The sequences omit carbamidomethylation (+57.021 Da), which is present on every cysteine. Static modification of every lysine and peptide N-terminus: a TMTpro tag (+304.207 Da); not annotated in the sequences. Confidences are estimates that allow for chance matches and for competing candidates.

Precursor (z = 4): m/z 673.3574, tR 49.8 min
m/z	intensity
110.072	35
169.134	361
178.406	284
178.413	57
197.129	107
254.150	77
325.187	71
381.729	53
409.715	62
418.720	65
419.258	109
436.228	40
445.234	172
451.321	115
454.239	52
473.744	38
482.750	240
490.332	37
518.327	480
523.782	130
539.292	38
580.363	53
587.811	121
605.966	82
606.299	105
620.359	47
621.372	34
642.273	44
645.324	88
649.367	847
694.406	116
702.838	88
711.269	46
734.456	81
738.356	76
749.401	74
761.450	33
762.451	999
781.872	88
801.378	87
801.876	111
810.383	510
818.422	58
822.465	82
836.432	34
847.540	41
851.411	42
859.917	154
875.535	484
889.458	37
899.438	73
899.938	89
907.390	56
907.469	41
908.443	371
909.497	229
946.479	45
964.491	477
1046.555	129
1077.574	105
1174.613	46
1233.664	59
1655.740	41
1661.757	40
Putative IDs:
#1 NVMLLPVGSADDGAHSQNEK | 0.99
Elemental formula: C102[13C]14H190N28[15N]4O38S
Share of listed intensity explained: 73%
Taxon: Homo sapiens
Observed mass: 2689.400 Da
Residues whose order the peaks leave open: G13-A14
Peaks accounted for: [(110.072, "imm. H"), (169.134, "int PV-CO"), (197.129, "int PV"), (254.150, "int PVG"), (419.258, "b1"), (451.321, "y1"), (490.332, "a2"), (518.327, "b2"), (523.782, "y6++"), (580.363, "y2"), (587.811, "y8++"), (605.966, "y15+++"), (606.299, "y15+++ isotope"), (621.372, "a3"), (645.324, "y9++"), (649.367, "b3"), (694.406, "y3"), (702.838, "y10++"), (734.456, "a4"), (738.356, "y11++"), (762.451, "b4"), (781.872, "y12++"), (801.378, "y13-H2O++"), (801.876, "y13-NH3++"), (810.383, "y13++"), (822.465, "y4"), (847.540, "a5"), (851.411, "y14-NH3++"), (859.917, "y14++"), (875.535, "b5"), (899.438, "y15-H2O++"), (899.938, "y15-NH3++"), (908.443, "y15++"), (909.497, "y5"), (1046.555, "y6"), (1174.613, "y8")]

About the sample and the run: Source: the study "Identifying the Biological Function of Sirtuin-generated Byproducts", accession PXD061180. The sample derives from Homo sapiens. The digest was prepared with trypsin. Fragmentation: HCD; instrument: Orbitrap Fusion Lumos.